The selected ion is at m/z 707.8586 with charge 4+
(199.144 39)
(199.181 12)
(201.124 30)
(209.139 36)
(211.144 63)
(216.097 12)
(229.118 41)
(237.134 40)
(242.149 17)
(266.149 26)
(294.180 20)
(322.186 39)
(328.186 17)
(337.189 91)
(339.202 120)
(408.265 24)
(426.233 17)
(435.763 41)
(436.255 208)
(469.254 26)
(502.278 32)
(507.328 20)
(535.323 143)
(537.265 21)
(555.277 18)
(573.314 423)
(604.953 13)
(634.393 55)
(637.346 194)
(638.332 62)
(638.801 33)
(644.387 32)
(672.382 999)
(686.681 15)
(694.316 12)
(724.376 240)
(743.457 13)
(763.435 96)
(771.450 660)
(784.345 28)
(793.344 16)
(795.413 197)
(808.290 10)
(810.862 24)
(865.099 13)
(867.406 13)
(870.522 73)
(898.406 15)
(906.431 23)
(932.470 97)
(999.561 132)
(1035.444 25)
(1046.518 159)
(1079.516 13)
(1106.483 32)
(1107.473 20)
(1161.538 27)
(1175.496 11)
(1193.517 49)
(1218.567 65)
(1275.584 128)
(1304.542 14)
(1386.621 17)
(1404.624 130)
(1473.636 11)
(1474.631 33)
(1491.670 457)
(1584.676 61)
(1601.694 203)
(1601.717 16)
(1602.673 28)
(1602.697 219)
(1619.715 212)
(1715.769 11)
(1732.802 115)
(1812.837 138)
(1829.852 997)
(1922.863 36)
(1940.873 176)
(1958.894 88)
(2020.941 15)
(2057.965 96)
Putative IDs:
#1 HVPPAAVVVEPIQSEGGDNHASPAFFR [very strong]
Modifications: none
Chemical formula: C127H190N36O38
Error: +0.4 ppm
Source protein: 4-aminobutyrate aminotransferase (SMACR_01953, A0A8S8ZN27)
Protein positions: 300-326
Protein's organism: Sordaria macrospora
Observed mass: 2827.405 Da
Termini: one end was not made by the enzyme
Marked peaks: b7+ 672.382; y17+ 1829.852; b8+ 771.450; y14+ 1491.670; b6+ 573.314; y6+ 724.376; y15-NH3+ 1602.697; y15+ 1619.715; PPAAV internal 436.255; y7+ 795.413; y5+ 637.346; y18-H2O+ 1940.873; y9+ 1046.518; PPAAVV internal 535.323; y17-NH3+ 1812.837; b10+ 999.561; y13+ 1404.624; y12+ 1275.584; PIQ internal 339.202; y16+ 1732.802; y8+ 932.470; y19+ 2057.965; PPAA internal 337.189; y18+ 1958.894; b9+ 870.522; y11+ 1218.567; PI internal 211.144; VE internal 229.118; b9++ 435.763; b2+ 237.134; y2+ 322.186; VV internal 199.144; a2+ 209.139; y14-NH3+ 1474.631; a7+ 644.387; b5+ 502.278; VE-CO internal 201.124; y10+ 1161.538; PPA internal 266.149; y3+ 469.254; y17-H2O++ 906.431; VPP internal 294.180; PIQSE internal 555.277; VVE internal 328.186; IQ internal 242.149; y13-H2O+ 1386.621; PIQS internal 426.233; y15-H2O+ 1601.717; a8+ 743.457; QS internal 216.097; y14-H2O+ 1473.636; y16-NH3+ 1715.769

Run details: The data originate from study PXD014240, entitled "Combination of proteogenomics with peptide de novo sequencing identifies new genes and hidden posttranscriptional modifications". Biological source: Sordaria macrospora. Conditions of this sample: strain: R19027 (wild type); genotype: wild type; genome: PRJNA391581; material: mycelium; time: 7 days; medium: BMM liquid medium; method: trypsin digestion, pH 8. Digest: trypsin.